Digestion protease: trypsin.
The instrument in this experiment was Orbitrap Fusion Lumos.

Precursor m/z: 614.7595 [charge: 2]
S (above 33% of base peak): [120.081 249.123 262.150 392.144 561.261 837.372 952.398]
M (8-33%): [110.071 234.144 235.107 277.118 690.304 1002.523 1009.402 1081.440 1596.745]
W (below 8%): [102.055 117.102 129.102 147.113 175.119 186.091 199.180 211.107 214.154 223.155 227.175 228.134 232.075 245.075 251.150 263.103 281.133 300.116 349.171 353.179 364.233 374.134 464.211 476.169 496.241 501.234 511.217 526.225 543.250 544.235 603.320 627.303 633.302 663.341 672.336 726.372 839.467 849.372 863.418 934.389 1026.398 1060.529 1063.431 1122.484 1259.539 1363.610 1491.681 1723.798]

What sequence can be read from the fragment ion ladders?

The precursor's neutral mass is 1227.504 Da, given m/z 614.7595 and charge 2+.

The y series is read from the C-terminus and starts from water plus a proton (19.018):
y1 175.119: +156.101 = R
y2 262.150: +87.031 = S
y4 464.211: +202.061 = maybe A + M, or D + S; order not shown
y5 561.261: +97.050 = P
y6 690.304: +129.043 = E
y7 837.372: +147.068 = F
y8 952.398: +115.026 = D
y9 1081.440: +129.042 = E
Between the last y ion and the whole peptide (MH+): 147.07 = F

b series, N-terminal residue first, counted from a proton (1.007):
b2 277.118: +276.111 = maybe E + F; order not shown
b3 392.144: +115.026 = D

Partial sequence: FEDFEP(202.061 Da)SR.

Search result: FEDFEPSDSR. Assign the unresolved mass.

202.061 Da is SD, whose residues add up to 202.059.
Total: 1227.504 Da calculated, 1227.504 Da from the precursor.

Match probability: 0.99
Assignments:
m/z 175.12: y1
m/z 262.15: y2
m/z 464.21: y4
m/z 561.26: y5
m/z 281.13: y5²⁺
m/z 690.30: y6
m/z 837.37: y7
m/z 952.40: y8
m/z 1081.44: y9
m/z 277.12: b2
m/z 392.14: b3
m/z 543.25: y5-H2O
m/z 544.24: y5-NH3
m/z 934.39: y8-H2O
m/z 1063.43: y9-H2O
m/z 374.13: b3-H2O
m/z 249.12: a2
m/z 235.11: internal DF-CO
m/z 245.08: internal ED
m/z 263.10: internal DF
m/z 300.12: internal PSD
m/z 102.06: imm. E
m/z 120.08: imm. F